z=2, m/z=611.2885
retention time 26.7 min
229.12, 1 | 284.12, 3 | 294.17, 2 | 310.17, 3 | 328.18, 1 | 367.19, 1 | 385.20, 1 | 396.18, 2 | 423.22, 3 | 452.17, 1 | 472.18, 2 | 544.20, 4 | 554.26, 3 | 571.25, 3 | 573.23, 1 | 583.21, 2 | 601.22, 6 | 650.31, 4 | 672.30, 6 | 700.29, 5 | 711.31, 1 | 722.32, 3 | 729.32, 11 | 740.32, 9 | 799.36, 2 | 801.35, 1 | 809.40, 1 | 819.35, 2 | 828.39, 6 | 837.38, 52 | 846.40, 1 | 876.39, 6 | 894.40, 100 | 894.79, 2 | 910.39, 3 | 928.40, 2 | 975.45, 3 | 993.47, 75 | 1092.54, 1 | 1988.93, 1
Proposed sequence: EVVGPEGMEKF
Match confidence: 0.99
Also possible: none close
Formula: C54H84N12O18S
Calculated mass: 1220.5747 Da
Precursor mass error: -10.0 ppm
Share of listed intensity explained: 86%
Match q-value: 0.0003
Protein's organism: Homo sapiens
Assigned peaks:
229.12: b2
284.12: int. GPE
294.17: y2
310.17: b3-H2O
328.18: b3
367.19: b4-H2O
385.20: b4
423.22: y3
544.20: int. PEGME
554.26: y4
650.31: b7-H2O
672.30: int. PEGMEK
722.32: y6-H2O
740.32: y6
799.36: b8
819.35: y7-H2O
837.38: y7
876.39: y8-H2O
894.40: y8
910.39: b9-H2O
928.40: b9
975.45: y9-H2O
993.47: y9
1092.54: y10

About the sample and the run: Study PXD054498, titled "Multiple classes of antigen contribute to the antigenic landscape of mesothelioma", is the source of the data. Sampled organism(s): Homo sapiens. Sample details: material: pleural effusion cells; clinical group: epithelioid malignant pleural mesothelioma; extract: HLA class I peptides (W6/32 immunoprecipitation). No protease digestion was performed before the peptides were measured. Run on Bruker Daltonics timsTOF series.